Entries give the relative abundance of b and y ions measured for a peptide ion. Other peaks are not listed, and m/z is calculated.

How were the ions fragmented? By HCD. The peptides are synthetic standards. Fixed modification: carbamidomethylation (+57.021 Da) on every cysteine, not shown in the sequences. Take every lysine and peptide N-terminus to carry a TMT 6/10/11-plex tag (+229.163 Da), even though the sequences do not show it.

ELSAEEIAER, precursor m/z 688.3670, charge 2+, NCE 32
m/z: 175.1190; Int: 0.900 "y1"
m/z: 304.1616; Int: 0.050 "y2"
m/z: 359.2128; Int: 0.590 "b1"
m/z: 375.1987; Int: 0.080 "y3"
m/z: 472.2969; Int: 0.270 "b2"
m/z: 488.2827; Int: 0.460 "y4"
m/z: 559.3289; Int: 0.190 "b3"
m/z: 617.3253; Int: 0.280 "y5"
m/z: 630.3660; Int: 0.210 "b4"
m/z: 746.3679; Int: 0.070 "y6"
m/z: 759.4086; Int: 0.480 "b5"
m/z: 817.4050; Int: 0.140 "y7"
m/z: 888.4512; Int: 1.000 "b6"
m/z: 904.4371; Int: 0.330 "y8"
m/z: 1001.5353; Int: 0.340 "b7"
m/z: 1017.5211; Int: 0.430 "y9"
m/z: 1072.5724; Int: 0.240 "b8"
m/z: 1201.6150; Int: 0.280 "b9"

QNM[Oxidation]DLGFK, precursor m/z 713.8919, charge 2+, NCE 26
m/z: 358.2288; Int: 0.400 "b1"
m/z: 376.2757; Int: 0.333 "y1"
m/z: 472.2717; Int: 0.133 "b2"
m/z: 580.3656; Int: 0.200 "y3"
m/z: 619.3071; Int: 0.067 "b3"
m/z: 693.4497; Int: 1.000 "y4"
m/z: 734.3340; Int: 0.667 "b4"
m/z: 808.4766; Int: 0.133 "y5"
m/z: 847.4181; Int: 0.133 "b5"
m/z: 904.4396; Int: 0.067 "b6"
m/z: 1051.5081; Int: 0.133 "b7"
m/z: 1069.5549; Int: 0.267 "y7"

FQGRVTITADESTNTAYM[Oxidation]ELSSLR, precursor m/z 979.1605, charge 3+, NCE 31
m/z: 175.1190; Int: 0.125 "y1"
m/z: 659.8694; Int: 1.000 "b10(2+)"
m/z: 724.3907; Int: 0.250 "b11(2+)"
m/z: 767.9068; Int: 0.125 "b12(2+)"
m/z: 818.4306; Int: 0.125 "b13(2+)"
m/z: 875.4521; Int: 0.250 "b14(2+)"
m/z: 925.9760; Int: 0.375 "b15(2+)"
m/z: 961.4945; Int: 0.375 "b16(2+)"
m/z: 1014.4924; Int: 0.125 "y8"
m/z: 1043.0261; Int: 0.125 "b17(2+)"
m/z: 1085.5295; Int: 0.125 "y9"

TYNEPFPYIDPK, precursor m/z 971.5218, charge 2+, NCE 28
m/z: 331.2179; Int: 0.020 "b1"
m/z: 376.2757; Int: 0.010 "y1"
m/z: 473.3285; Int: 1.000 "y2"
m/z: 494.2812; Int: 0.020 "b2"
m/z: 588.3555; Int: 0.040 "y3"
m/z: 608.3242; Int: 0.020 "b3"
m/z: 737.3668; Int: 0.100 "b4"
m/z: 961.5556; Int: 0.030 "y6"
m/z: 981.4879; Int: 0.050 "b6"
m/z: 1205.6768; Int: 0.030 "y8"
m/z: 1354.6881; Int: 0.010 "b9"
m/z: 1469.7150; Int: 0.110 "b10"

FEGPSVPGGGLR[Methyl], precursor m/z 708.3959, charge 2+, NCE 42
m/z: 189.1346; Int: 1.000 "y1"
m/z: 302.2187; Int: 0.030 "y2"
m/z: 359.2401; Int: 0.040 "y3"
m/z: 377.2386; Int: 0.630 "b1"
m/z: 416.2616; Int: 0.050 "y4"
m/z: 473.2831; Int: 0.040 "y5"
m/z: 506.2812; Int: 0.650 "b2"
m/z: 563.3027; Int: 0.360 "b3"
m/z: 570.3358; Int: 0.490 "y6"
m/z: 660.3555; Int: 0.060 "b4"
m/z: 669.4042; Int: 0.070 "y7"
m/z: 747.3875; Int: 0.550 "b5"
m/z: 756.4363; Int: 0.030 "y8"
m/z: 846.4559; Int: 0.290 "b6"
m/z: 853.4890; Int: 0.150 "y9"
m/z: 910.5105; Int: 0.400 "y10"
m/z: 1000.5301; Int: 0.020 "b8"
m/z: 1039.5531; Int: 0.160 "y11"
m/z: 1057.5516; Int: 0.010 "b9"
m/z: 1114.5730; Int: 0.060 "b10"
m/z: 1227.6571; Int: 0.020 "b11"